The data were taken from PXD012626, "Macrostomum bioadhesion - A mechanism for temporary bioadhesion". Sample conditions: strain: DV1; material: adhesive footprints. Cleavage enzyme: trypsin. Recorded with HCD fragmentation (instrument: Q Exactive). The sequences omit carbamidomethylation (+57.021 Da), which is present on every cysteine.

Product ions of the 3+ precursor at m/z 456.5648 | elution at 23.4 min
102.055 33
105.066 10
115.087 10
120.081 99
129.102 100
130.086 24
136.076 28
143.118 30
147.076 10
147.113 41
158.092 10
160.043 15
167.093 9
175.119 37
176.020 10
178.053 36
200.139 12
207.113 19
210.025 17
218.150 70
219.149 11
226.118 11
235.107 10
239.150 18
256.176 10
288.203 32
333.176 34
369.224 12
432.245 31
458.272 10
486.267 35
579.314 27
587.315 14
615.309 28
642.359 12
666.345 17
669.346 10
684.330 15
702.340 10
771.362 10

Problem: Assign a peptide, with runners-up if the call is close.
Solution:
1) VRTEESSFVDAK (0.99)

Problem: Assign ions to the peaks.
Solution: 147.113 -> y1, 218.150 -> y2, 333.176 -> y3, 167.093 -> y3^2, 432.245 -> y4, 579.314 -> y5, 666.345 -> y6, 256.176 -> b2, 486.267 -> b4, 615.309 -> b5, 702.340 -> b6, 129.102 -> y1-H2O, 130.086 -> y1-NH3, 200.139 -> y2-H2O, 239.150 -> b2-NH3, 120.081 -> b2-NH3^2, 684.330 -> b6-H2O, 771.362 -> b7-H2O, 458.272 -> a4, 587.315 -> a5, 207.113 -> internal-SF-CO, 235.107 -> internal-SF, 102.055 -> immonium E

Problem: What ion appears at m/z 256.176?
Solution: The ion observed at m/z 256.176 is b2. It represents the first 2 residues (VR), charge 1+.

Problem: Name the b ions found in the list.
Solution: b2, b4, b5 and b6.